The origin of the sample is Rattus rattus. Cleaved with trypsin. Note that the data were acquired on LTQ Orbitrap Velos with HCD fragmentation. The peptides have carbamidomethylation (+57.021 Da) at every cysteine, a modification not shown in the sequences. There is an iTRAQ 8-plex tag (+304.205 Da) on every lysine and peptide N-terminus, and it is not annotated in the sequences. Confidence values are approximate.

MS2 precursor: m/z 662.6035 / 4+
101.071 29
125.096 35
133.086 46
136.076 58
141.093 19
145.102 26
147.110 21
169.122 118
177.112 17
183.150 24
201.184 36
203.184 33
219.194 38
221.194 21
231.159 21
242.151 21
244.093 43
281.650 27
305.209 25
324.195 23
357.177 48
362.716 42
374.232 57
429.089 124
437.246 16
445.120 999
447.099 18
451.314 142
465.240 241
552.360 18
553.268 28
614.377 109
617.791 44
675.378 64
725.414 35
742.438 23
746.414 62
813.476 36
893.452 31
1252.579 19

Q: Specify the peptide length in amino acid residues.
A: Residue count: 17.

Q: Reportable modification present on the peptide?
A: Yes, the peptide is modified: oxidation on M5.

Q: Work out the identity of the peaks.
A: y1 451.314; y2 614.377; y3 742.438; y4 813.476; b1 465.240; b3 675.378; b4 746.414; b5 893.452; b8 1252.579; y3-NH3 725.414; a1 437.246; int LQD 357.177; immonium Q 101.071; immonium Y 136.076; cleaved tag 305.209

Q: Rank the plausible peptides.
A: CPLAM[Oxidation]TEELLQDLAQYK
Conf.: high
Other candidates: none

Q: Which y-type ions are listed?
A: y1, y2, y3 and y4.

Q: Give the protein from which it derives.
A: Protein SDA1 homolog (Sdad1, Q5XIQ5, Rattus norvegicus), residues 405 to 421 (other genes whose proteins hold it: 1).

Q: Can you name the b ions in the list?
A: b1, b3, b4, b5 and b8.

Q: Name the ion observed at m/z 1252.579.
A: Identity of m/z 1252.579: b8 - the first 8 residues (CPLAMTEE), charge 1+.